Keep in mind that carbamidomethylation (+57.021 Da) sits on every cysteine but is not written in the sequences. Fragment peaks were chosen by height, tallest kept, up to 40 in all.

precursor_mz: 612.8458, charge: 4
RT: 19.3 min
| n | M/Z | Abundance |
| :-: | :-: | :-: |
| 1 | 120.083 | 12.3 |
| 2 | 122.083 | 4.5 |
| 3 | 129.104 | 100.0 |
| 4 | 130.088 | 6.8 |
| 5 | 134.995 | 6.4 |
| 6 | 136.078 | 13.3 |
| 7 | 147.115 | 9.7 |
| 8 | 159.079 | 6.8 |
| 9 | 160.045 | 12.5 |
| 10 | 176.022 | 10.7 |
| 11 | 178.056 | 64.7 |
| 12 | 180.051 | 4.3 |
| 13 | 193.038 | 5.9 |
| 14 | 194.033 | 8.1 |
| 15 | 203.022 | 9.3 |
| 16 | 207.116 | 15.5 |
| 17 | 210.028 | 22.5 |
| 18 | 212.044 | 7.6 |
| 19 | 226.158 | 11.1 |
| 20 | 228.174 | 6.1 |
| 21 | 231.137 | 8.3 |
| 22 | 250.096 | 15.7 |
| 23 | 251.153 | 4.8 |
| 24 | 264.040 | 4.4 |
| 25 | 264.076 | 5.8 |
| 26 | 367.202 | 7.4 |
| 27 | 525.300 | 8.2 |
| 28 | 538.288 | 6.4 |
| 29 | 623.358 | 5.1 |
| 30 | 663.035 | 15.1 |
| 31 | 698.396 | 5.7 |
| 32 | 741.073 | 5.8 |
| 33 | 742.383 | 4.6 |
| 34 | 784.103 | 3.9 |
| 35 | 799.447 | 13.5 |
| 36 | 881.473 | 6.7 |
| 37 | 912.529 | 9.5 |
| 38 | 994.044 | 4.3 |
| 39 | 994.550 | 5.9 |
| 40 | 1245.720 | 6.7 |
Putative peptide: VKSFPKDDASKPVHLTAFLGYK (prob. 0.90)
Modified residues: none
Error: +13.4 ppm
Explained intensity: 50%
Bonds covered: 10 of 21
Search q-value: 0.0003
Order not shown by the fragments: V1-K2, S3-F4, P5-K6, D7-K11, P12-V13, A17-L19, G20-Y21
Annotation:
- y1, 147.115
- y3, 367.202
- y6, 698.396
- y7, 799.447
- y8, 912.529
- y9²⁺, 525.300
- y11, 1245.720
- y11²⁺, 623.358
- y16²⁺, 881.473
- y18²⁺, 994.044
- y18³⁺, 663.035
- y20³⁺, 741.073
- b2, 228.174
- y1-H2O, 129.104
- y1-NH3, 130.088
- imm F, 120.083
- imm Y, 136.078
- y18²⁺+i, 994.550

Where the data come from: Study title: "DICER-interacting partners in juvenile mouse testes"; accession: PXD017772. Species of origin: Mus musculus. Recorded for this sample: material: testis lysate; time: 17-18 days postpartum; treatment: anti-DICER immunoprecipitation; extract: immunoprecipitate, on-bead trypsin digest. Enzyme: trypsin. Setup: Q Exactive HF-X, HCD.